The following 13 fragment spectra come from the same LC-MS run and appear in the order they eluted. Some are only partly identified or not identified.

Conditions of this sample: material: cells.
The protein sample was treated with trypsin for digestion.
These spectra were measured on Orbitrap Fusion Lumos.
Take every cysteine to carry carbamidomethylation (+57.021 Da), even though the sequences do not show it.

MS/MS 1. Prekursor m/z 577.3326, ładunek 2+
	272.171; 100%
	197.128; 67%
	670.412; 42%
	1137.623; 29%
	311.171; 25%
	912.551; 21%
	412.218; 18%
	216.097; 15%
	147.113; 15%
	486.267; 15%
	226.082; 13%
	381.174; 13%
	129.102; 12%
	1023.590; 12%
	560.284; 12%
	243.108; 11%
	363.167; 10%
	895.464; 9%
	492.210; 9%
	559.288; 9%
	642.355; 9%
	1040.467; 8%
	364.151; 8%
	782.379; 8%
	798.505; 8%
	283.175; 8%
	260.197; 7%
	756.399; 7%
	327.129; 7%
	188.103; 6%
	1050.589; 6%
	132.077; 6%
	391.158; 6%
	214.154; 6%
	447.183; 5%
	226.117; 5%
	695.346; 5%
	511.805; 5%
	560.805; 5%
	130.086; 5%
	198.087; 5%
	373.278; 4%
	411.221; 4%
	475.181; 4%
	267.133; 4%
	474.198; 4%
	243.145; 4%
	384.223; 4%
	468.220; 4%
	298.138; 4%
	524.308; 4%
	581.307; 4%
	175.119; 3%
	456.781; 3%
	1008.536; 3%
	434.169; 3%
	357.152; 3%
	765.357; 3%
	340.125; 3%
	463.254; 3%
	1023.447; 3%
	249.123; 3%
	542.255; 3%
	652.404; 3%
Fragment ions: no ion series assigned
Likeliest peptide: no confident match

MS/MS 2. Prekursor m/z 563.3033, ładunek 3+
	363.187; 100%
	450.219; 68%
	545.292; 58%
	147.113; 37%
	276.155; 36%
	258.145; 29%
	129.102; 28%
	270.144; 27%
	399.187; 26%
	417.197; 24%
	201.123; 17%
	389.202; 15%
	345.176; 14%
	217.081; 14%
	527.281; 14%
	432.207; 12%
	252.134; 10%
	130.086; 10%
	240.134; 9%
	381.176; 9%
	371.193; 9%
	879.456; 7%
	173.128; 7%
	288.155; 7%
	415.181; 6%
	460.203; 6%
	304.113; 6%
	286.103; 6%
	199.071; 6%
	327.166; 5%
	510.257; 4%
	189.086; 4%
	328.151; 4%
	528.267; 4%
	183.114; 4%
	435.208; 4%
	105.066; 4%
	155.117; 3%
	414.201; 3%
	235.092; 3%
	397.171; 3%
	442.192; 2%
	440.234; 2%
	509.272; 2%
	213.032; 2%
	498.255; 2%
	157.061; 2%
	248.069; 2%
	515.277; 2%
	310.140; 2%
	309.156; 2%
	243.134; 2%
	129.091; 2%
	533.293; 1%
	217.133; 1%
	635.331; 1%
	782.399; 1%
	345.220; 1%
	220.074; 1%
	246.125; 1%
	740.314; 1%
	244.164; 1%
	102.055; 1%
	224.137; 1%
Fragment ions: no ion series assigned
Likeliest peptide: not identified

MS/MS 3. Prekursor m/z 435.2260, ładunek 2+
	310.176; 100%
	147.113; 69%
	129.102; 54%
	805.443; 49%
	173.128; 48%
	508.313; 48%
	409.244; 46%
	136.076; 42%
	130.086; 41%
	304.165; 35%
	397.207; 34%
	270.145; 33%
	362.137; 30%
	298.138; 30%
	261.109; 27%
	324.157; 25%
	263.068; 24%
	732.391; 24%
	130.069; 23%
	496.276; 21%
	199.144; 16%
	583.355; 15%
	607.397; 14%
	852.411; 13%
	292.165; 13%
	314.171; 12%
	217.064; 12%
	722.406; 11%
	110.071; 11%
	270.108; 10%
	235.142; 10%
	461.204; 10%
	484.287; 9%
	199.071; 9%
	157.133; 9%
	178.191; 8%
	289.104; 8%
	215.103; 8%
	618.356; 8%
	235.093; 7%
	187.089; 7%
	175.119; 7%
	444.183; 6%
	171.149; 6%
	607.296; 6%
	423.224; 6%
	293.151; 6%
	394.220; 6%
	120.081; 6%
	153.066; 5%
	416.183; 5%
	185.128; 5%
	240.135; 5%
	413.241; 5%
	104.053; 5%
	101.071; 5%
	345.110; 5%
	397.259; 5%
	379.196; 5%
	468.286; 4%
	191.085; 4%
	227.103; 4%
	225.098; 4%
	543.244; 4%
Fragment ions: 147.11 is y(1) +K | 310.18 is y(2) +Y | 409.24 is y(3) +V | 722.41 is y(6) +ALE | 461.20 is b(4) | 129.10 is y(1)-H2O | 130.09 is y(1)-NH3 | 292.17 is y(2)-H2O | 293.15 is y(2)-NH3 | 397.21 is b(4)-CH4SO | 496.28 is b(5)-CH4SO | 191.09 is a(2) | 304.17 is a(3) | 314.17 is int ALE | 413.24 is int ALEV | 104.05 is imm. M | 136.08 is imm. Y
Likeliest peptide: M[Oxidation]ALEVYK (confidence 65%)

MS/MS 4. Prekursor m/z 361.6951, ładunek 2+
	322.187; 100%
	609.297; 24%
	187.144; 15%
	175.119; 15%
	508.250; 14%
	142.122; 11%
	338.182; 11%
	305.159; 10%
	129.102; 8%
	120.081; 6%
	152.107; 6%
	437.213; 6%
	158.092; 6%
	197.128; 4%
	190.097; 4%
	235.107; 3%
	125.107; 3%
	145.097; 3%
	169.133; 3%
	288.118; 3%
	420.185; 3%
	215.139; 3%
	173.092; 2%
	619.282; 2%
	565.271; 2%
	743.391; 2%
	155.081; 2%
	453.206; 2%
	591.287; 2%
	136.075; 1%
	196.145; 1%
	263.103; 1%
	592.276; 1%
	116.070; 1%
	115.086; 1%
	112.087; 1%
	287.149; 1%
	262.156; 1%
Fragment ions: no ion series assigned
Likeliest peptide: no reliable match

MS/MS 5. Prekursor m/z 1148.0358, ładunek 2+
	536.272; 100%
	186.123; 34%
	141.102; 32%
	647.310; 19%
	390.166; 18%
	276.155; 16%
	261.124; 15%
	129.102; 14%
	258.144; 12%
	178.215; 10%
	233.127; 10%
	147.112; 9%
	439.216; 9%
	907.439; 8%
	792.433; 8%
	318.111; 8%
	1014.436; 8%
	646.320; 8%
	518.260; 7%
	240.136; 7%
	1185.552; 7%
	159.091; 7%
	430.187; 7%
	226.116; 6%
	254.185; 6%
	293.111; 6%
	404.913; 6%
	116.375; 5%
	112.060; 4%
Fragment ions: no ion series assigned
Likeliest peptide: unidentified

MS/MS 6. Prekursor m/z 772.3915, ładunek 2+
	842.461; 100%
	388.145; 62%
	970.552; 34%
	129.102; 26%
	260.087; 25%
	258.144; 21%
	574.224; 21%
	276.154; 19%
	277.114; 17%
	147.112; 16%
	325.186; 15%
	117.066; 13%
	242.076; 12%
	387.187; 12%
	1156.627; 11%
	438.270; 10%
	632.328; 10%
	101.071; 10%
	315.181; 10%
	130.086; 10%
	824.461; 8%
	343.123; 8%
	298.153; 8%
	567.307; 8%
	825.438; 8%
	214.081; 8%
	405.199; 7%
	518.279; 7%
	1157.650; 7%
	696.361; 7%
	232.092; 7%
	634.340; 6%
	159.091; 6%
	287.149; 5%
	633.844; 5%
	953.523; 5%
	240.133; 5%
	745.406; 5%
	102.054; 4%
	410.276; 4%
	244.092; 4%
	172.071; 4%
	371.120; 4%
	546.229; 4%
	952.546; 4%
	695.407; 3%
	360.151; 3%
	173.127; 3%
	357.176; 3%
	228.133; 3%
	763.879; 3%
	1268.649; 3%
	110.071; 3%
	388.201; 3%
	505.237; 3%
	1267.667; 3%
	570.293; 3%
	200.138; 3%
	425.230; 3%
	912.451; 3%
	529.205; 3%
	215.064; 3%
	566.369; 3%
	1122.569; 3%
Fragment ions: no ion series assigned
Likeliest peptide: none found

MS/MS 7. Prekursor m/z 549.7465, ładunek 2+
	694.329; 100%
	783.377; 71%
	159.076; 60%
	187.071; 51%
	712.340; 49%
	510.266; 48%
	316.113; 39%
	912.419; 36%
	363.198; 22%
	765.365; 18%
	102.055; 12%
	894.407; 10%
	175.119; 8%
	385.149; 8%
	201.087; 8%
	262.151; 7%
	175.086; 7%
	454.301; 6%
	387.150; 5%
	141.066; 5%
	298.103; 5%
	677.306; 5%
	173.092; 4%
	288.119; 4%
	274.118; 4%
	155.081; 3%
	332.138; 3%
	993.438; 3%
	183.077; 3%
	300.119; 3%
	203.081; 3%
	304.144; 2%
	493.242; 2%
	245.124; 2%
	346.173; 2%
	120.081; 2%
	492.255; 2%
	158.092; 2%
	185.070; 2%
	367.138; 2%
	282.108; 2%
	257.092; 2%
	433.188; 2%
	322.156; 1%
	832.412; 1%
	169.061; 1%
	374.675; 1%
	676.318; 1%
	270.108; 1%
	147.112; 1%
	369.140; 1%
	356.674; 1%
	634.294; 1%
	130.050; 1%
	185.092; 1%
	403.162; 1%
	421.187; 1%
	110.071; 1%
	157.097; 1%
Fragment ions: no ion series assigned
Likeliest peptide: unknown

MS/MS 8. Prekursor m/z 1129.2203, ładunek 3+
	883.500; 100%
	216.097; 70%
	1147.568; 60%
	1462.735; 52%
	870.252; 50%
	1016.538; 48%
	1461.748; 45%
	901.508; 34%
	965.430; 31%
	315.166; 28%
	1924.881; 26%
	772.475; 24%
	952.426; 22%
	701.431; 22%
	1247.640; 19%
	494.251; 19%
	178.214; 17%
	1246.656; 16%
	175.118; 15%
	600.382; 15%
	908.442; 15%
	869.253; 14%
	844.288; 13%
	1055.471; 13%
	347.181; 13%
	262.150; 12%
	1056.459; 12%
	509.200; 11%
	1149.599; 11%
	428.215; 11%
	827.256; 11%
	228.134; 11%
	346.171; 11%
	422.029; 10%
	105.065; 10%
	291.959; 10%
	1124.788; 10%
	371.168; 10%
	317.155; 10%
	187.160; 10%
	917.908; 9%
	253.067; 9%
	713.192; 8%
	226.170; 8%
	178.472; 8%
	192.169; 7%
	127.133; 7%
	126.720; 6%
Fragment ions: no ion series assigned
Likeliest peptide: not identified

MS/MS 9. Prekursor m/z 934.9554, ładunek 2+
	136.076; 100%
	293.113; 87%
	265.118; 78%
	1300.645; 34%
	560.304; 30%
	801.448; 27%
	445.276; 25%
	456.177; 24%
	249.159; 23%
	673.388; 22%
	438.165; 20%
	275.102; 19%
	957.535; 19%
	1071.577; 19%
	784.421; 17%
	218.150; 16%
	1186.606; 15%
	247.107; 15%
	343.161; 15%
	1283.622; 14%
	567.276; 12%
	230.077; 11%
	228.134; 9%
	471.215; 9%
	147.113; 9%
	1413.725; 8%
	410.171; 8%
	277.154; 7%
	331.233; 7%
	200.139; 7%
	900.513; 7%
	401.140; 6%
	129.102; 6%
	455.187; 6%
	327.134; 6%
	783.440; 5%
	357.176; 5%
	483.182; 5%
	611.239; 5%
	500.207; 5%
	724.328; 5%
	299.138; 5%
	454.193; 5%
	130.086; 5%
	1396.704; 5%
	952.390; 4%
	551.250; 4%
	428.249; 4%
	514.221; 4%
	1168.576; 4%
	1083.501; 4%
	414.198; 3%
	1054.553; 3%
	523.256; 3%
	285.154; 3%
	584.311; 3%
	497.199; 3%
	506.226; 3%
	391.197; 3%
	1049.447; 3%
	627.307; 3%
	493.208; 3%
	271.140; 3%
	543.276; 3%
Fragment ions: no ion series assigned
Likeliest peptide: not identified

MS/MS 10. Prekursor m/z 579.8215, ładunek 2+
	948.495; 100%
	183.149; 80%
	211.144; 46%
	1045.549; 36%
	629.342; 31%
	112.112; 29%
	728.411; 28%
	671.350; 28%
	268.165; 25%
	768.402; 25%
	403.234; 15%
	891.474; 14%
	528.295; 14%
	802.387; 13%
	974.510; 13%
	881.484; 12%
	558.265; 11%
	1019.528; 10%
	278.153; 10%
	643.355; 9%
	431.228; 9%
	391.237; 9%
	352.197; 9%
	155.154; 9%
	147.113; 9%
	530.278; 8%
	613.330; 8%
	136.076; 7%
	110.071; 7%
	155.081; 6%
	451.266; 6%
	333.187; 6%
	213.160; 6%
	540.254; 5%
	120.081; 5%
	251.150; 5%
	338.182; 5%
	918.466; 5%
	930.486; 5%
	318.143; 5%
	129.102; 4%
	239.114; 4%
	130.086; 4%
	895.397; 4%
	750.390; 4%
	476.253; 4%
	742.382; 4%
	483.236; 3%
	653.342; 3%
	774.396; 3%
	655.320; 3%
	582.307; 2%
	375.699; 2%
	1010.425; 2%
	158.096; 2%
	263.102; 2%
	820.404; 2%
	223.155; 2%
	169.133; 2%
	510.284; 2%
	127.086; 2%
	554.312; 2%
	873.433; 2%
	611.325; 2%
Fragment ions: no ion series assigned
Likeliest peptide: unassigned

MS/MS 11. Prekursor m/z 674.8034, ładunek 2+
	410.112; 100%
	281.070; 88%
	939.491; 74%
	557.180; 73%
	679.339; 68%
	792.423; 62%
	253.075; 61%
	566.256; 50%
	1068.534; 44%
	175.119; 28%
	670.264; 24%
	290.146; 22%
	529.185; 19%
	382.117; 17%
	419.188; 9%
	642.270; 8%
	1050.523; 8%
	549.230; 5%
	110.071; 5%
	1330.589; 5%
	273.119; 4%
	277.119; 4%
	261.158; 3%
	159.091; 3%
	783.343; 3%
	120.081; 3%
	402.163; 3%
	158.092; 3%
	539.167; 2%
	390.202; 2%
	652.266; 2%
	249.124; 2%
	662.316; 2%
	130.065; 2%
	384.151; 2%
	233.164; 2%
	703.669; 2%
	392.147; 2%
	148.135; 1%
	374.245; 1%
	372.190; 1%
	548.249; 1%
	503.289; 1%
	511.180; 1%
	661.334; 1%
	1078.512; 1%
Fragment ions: no ion series assigned
Likeliest peptide: no confident match

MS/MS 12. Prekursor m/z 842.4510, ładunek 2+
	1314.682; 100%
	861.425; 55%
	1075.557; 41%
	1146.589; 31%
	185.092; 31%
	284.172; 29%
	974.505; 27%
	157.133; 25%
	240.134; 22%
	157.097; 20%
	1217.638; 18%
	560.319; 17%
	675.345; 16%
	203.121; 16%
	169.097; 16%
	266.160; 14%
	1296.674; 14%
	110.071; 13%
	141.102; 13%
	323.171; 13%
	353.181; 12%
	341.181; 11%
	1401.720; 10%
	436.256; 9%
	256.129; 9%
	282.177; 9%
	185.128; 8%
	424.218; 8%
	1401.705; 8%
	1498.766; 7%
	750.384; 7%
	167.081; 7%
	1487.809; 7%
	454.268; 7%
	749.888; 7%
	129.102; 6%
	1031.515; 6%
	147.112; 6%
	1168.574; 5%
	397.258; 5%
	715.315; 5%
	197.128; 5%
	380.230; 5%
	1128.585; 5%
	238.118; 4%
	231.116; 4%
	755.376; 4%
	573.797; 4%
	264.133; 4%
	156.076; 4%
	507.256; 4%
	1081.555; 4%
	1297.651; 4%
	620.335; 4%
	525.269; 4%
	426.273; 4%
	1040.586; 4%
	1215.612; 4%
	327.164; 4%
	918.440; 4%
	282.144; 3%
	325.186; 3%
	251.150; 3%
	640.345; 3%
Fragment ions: no ion series assigned
Likeliest peptide: unassigned

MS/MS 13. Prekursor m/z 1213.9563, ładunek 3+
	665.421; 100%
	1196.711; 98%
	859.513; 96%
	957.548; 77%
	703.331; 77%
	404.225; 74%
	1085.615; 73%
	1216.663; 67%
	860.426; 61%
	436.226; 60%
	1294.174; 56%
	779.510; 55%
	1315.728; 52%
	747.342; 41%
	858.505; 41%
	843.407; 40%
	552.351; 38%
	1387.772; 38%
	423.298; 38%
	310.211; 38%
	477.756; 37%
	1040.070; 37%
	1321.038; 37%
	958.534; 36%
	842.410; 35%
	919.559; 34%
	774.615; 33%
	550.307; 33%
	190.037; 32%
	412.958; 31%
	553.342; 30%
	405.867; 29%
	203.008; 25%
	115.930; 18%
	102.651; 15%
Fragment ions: 404.23 is y(3) +TQR | 957.55 is y(9) | 1085.62 is y(10) +Q | 747.34 is b(9) | 860.43 is b(10) +I | 842.41 is b(10)-H2O | 843.41 is b(10)-NH3
Likeliest peptide: FGAGATAGNIPPPPPGCPPNAAQLAVMQGANVLVTQR (confidence 60%)